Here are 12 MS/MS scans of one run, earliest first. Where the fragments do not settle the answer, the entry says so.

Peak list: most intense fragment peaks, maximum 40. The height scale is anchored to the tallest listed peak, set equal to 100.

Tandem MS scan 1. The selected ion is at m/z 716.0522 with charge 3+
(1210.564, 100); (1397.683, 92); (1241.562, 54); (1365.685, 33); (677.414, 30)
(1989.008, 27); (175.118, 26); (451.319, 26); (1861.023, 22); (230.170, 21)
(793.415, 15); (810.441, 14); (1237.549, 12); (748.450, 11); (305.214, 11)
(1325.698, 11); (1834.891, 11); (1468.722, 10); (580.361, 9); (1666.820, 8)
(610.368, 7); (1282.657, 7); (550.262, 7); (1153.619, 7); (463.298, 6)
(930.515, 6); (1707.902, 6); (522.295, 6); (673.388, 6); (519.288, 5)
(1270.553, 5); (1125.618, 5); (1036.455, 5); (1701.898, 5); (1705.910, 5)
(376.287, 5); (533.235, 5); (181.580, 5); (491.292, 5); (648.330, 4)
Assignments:
451.319	y1 +K(tmtpro)
580.361	y2 +E
677.414	y3 +P
748.450	y4 +A
810.441	b4
1153.619	b7 +ITE
1282.657	b8 +E
1397.683	b9 +D
1468.722	b10 +A
793.415	b4-NH3
1125.618	a7
305.214	tag ion
Top hit: (tmtpro)-GRYEITEEDAPEK(tmtpro) picked at isotope +1
P(correct): 0.99
Monoisotopic mass: 2144.1247 Da | Residues whose order the peaks leave open: G1-E4, I5-E7

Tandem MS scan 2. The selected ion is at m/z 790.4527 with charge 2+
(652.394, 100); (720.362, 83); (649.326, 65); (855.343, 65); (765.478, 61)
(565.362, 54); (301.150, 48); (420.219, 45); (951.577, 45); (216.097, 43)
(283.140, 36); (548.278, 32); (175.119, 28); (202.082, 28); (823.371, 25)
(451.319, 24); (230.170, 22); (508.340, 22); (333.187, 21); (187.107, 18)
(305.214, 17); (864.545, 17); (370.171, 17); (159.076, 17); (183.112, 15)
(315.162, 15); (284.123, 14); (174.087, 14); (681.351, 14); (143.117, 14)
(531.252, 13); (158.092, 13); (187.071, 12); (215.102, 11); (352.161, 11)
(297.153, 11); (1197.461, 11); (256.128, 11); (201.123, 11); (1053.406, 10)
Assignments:
451.319	y1 +K(tmtpro)
508.340	y2 +G
565.362	y3 +G
652.394	y4 +S
765.478	y5 +L
864.545	y6 +V
951.577	y7 +S
202.082	b2 +NS
301.150	b3 +V
283.140	b3-H2O
284.123	b3-NH3
370.171	b4-H2O
174.087	a2
183.112	internal IS-H2O
187.107	internal SV
201.123	internal IS
216.097	internal SQ
305.214	tag ion
Top hit: NSVSQISVLSGGK(tmtpro)
P(correct): 0.99
Monoisotopic mass: 1578.8902 Da | Residues whose order the peaks leave open: N1-S2, S4-I6

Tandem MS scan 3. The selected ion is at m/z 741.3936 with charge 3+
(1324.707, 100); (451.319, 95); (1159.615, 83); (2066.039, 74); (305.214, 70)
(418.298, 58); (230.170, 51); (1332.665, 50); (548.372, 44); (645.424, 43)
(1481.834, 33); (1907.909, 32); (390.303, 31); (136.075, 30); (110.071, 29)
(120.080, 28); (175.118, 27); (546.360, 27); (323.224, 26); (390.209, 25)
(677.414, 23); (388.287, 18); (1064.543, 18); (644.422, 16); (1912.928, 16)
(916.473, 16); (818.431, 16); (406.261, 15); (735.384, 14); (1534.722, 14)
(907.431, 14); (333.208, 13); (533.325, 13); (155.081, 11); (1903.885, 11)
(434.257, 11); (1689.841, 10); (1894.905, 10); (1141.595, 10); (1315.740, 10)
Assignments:
451.319	y1 +K(tmtpro)
1315.740	y9
1689.841	y13
418.298	b1 +(tmtpro)-I
533.325	b2 +D
735.384	b4 +SD
907.431	b6 +GD
390.303	a1
305.214	tag ion
Top hit: (tmtpro)-IDSDGDGLVTTEELK(tmtpro) and a sodium ion in place of a proton (+21.982 Da), position not fixed by the fragments
P(correct): 0.40
Also possible: none of these 0.60

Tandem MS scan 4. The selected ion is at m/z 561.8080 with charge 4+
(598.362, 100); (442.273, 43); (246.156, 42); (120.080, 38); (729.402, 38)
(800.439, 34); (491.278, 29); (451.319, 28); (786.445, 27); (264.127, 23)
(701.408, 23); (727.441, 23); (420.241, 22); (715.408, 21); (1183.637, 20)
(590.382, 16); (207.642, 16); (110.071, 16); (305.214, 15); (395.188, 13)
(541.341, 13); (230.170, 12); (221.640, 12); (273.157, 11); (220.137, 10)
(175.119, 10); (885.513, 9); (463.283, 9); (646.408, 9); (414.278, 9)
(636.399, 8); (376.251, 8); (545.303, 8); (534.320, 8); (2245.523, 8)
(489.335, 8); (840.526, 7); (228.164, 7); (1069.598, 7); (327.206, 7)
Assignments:
451.319	y1 +K(tmtpro)
636.399	y3 +GQ
376.251	b1 +(tmtpro)-A
489.335	b2 +I
590.382	b3 +T
727.441	b4 +H
840.526	b5 +L
1069.598	b7 +NN(deam)
1183.637	b8 +N
110.071	imm(H)
120.080	imm(F)
305.214	tag ion
Top hit: (tmtpro)-AITHLNN(deam)NFMFGQK(tmtpro)
P(correct): 0.50
Also possible: (tmtpro)-AITHLN(deam)NNFMFGQK(tmtpro) 0.40; (tmtpro)-AITHLNNN(deam)FMFGQK(tmtpro) 0.05
These differ only in where the modification sits.

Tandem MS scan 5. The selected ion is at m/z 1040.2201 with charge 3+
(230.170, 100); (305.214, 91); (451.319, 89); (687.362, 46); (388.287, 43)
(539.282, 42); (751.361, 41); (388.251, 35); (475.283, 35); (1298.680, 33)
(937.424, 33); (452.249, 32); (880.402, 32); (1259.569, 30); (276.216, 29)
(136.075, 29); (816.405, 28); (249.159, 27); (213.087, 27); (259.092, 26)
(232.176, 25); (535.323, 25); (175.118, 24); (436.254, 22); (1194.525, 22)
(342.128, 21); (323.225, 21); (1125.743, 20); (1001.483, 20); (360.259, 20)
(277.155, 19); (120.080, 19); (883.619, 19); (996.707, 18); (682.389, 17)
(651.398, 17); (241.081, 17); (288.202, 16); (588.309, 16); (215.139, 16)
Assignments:
451.319	y1 +K(tmtpro)
883.619	y2 +K(tmtpro)
996.707	y3 +L
1125.743	y4 +E
452.249	b1 +(tmtpro)-M(ox)
539.282	b2 +S
751.361	b4 +PD
880.402	b5 +E
937.424	b6 +G
1194.525	b8 +QE
475.283	b2-CH4SO
687.362	b4-CH4SO
816.405	b5-CH4SO
1001.483	b7-CH4SO
1259.569	b9-CH4SO
342.128	internal PDE
305.214	tag ion
Top hit: (tmtpro)-M(ox)SPDEGQEELEEVQAELK(tmtpro)K(tmtpro) picked at isotope +1
P(correct): 0.95
Also possible: (tmtpro)-MSP(ox)DEGQEELEEVQAELK(tmtpro)K(tmtpro) picked at isotope +1 0.05
These differ only in where the modification sits.
Monoisotopic mass: 3116.6369 Da | Residues whose order the peaks leave open: P3-D4, Q7-E8, E9-A15

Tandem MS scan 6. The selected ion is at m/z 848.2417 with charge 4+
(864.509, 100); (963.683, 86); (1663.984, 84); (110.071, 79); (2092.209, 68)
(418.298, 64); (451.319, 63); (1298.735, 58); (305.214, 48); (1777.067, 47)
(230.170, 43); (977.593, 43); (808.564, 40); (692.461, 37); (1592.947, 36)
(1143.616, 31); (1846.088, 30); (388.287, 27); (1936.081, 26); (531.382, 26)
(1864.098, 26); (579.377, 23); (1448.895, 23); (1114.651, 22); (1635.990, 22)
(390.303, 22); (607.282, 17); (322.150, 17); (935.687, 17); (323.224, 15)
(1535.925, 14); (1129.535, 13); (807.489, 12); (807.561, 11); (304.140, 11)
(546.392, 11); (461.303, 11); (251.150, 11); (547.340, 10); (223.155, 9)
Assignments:
451.319	y1 +K(tmtpro)
579.377	y2 +Q
692.461	y3 +L
807.489	y4 +D
864.509	y5 +G
977.593	y6 +I
1114.651	y7 +H
1298.735	y9 +PS
418.298	b1 +(tmtpro)-I
531.382	b2 +L
963.683	b3 +K(tmtpro)
1448.895	b8
1535.925	b9 +S
1592.947	b10 +G
1663.984	b11 +A
1777.067	b12 +L
1864.098	b13 +S
2092.209	b15 +LD
1846.088	b13-H2O
390.303	a1
935.687	a3
1635.990	a11
223.155	internal HI-CO
251.150	internal HI
304.140	internal PSH-H2O
322.150	internal PSH
546.392	internal LK(tmtpro)
607.282	internal PSHIGD
110.071	imm(H)
305.214	tag ion
Top hit: (tmtpro)-ILK(tmtpro)PGTTESGALSLDPSHIGDLQK(tmtpro)
P(correct): 0.99
Monoisotopic mass: 3388.9388 Da | Residues whose order the peaks leave open: P4-E8, L14-D15, P16-S17

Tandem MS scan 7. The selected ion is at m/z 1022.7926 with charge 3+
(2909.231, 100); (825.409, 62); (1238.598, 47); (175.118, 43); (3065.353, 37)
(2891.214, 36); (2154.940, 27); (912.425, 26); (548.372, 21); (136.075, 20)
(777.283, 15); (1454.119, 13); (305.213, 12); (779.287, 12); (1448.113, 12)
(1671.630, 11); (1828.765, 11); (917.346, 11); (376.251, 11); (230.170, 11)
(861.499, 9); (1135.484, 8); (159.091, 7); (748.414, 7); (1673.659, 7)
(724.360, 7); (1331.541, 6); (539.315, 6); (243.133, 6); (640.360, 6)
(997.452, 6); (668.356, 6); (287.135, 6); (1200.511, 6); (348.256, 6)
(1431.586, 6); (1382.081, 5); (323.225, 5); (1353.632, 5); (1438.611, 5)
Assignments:
175.118	y1 +R
724.360	y6
825.409	y7 +T
997.452	y9 +GD
1238.598	y11 +IQ
1353.632	y12 +D
2154.940	y19
1135.484	y20(2+) +D
376.251	b1 +(tmtpro)-A
539.315	b2 +Y
668.356	b3 +E
912.425	b5 +ED
1828.765	b13
287.135	y2-NH3
348.256	a1
640.360	a3
243.133	internal LE
136.075	imm(Y)
305.213	tag ion
Top hit: (tmtpro)-AYEEDYGSTLEEDIQGDTSGYLER, carrying a sodium ion in place of a proton (+21.982 Da) at an undetermined site
P(correct): 0.40
Also possible: none of these 0.60

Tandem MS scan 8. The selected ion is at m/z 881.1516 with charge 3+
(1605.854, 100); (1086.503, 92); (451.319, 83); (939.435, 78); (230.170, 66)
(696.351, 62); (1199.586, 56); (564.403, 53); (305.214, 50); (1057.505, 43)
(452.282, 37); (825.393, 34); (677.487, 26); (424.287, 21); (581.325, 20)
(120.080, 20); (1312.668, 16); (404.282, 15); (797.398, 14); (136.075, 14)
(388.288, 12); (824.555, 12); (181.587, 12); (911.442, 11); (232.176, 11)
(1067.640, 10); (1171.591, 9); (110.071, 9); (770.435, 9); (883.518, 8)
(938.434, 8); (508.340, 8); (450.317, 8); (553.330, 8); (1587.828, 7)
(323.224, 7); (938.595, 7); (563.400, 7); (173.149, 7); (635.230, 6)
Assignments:
451.319	y1 +K(tmtpro)
508.340	y2 +G
404.282	b1 +(tmtpro)-V
770.435	b5
883.518	b6 +L
136.075	imm(Y)
305.214	tag ion
Top hit: (tmtpro)-VPPN(deam)GLVVYC(cam)GTIVTEEGK(tmtpro)
P(correct): 0.50
Also possible: none of these 0.50

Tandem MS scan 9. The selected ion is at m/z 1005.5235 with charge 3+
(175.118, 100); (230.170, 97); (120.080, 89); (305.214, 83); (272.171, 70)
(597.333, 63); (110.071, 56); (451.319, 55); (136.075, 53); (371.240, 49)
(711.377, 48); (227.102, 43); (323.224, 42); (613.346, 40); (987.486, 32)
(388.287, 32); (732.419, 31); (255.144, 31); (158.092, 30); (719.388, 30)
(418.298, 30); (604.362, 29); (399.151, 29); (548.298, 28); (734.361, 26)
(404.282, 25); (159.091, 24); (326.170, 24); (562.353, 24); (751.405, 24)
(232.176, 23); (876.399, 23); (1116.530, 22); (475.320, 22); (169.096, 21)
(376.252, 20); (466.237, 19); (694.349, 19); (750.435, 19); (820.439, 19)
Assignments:
175.118	y1 +R
272.171	y2 +P
371.240	y3 +V
597.333	y5 +PE
711.377	y6 +N
987.486	y8 +FE
1116.530	y9 +E
548.298	b3 +(tmtpro)-GGE
734.361	b5 +AD
158.092	y1-NH3
255.144	y2-NH3
694.349	y6-NH3
326.170	internal PEV
120.080	imm(F)
305.214	tag ion
Top hit: (tmtpro)-GGEADNLDEFLK(tmtpro)EFENPEVPR picked at isotope +1
P(correct): 0.90
Monoisotopic mass: 3012.5326 Da | Residues whose order the peaks leave open: G1-E3, A4-D5, N6-K12, F14-E15, P17-E18

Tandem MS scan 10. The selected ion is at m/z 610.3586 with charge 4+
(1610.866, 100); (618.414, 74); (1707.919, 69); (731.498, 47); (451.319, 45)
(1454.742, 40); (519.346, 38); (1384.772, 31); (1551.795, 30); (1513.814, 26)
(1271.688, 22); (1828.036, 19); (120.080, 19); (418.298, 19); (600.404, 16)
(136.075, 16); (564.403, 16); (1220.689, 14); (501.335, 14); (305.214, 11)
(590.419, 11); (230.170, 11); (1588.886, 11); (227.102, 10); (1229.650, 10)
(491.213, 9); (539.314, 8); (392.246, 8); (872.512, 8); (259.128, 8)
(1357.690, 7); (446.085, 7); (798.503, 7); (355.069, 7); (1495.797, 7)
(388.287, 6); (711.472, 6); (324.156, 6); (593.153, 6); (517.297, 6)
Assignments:
451.319	y1 +K(tmtpro)
1271.688	y9
1384.772	y10 +L
1513.814	y11 +E
1610.866	y12 +P
1707.919	y13 +P
418.298	b1 +(tmtpro)-L
519.346	b2 +T
618.414	b3 +V
731.498	b4 +L
1588.886	b12
1495.797	y11-H2O
501.335	b2-H2O
600.404	b3-H2O
590.419	a3
227.102	internal PE
324.156	internal PPE
305.214	tag ion
Top hit: (tmtpro)-LTVLPPELGNLDLTGQK(tmtpro) with a sodium ion in place of a proton (+21.982 Da) (unlocalised)
P(correct): 0.90

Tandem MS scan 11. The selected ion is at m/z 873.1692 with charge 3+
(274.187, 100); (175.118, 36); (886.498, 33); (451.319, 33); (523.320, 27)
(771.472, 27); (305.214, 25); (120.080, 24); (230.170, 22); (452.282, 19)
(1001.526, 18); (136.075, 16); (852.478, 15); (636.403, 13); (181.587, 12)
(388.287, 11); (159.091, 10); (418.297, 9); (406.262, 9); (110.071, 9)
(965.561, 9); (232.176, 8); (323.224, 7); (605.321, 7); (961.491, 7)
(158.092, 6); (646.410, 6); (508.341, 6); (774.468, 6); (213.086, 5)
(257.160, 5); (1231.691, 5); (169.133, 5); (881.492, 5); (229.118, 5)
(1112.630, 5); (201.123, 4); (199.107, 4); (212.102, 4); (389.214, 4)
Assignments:
175.118	y1 +R
274.187	y2 +V
389.214	y3 +D
771.472	y7
886.498	y8 +D
1001.526	y9 +N(deam)
452.282	b1 +(tmtpro)-F
523.320	b2 +A
636.403	b3 +I
852.478	b5 +SE
965.561	b6 +L
1112.630	b7 +F
158.092	y1-NH3
257.160	y2-NH3
201.123	internal IS
229.118	internal DL
120.080	imm(F)
305.214	tag ion
Top hit: (tmtpro)-FAISELFAK(tmtpro)N(deam)DLAVVDVR picked at isotope +1
P(correct): 0.90
Monoisotopic mass: 2615.4820 Da | Residues whose order the peaks leave open: S4-E5, A8-K9, L12-V15

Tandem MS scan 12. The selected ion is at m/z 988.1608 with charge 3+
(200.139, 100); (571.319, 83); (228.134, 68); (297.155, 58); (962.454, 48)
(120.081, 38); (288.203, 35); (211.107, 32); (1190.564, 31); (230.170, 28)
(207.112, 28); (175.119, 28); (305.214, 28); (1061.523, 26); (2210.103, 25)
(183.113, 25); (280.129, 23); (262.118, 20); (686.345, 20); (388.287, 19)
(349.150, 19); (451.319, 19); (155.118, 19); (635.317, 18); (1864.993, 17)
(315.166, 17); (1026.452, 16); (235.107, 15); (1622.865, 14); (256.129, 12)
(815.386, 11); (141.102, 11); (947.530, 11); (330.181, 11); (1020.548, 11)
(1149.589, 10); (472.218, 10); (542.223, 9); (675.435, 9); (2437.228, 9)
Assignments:
175.119	y1 +R
288.203	y2 +I
635.317	y5 +AM(ox)E
1026.452	y8 +FED
228.134	b2 +NL
315.166	b3 +S
571.319	y5-CH4SO
686.345	y6-CH4SO
815.386	y7-CH4SO
962.454	y8-CH4SO
1061.523	y9-CH4SO
1190.564	y10-CH4SO
1622.865	y11-CH4SO
1864.993	y13-CH4SO
2210.103	y16-CH4SO
2437.228	y18-CH4SO
211.107	b2-NH3
297.155	b3-H2O
200.139	a2
349.150	internal SFN
675.435	internal ELK(tmtpro)
120.081	imm(F)
305.214	tag ion
Top hit: NLSFNITEDELK(tmtpro)EVFEDAM(ox)EIR
P(correct): 0.90
Monoisotopic mass: 2961.4602 Da | Residues whose order the peaks leave open: N1-L2, F4-V14, F15-D17, A18-E20

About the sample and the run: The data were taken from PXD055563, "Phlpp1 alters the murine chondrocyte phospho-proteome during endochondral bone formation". The biological material was derived from Mus musculus. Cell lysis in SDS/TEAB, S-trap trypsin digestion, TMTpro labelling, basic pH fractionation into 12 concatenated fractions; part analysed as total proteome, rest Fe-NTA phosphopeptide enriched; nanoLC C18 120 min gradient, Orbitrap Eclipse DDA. The sample: material: chondrocytes; extract: total protein (unenriched); fraction: 03. The peptides come from proteins digested with trypsin.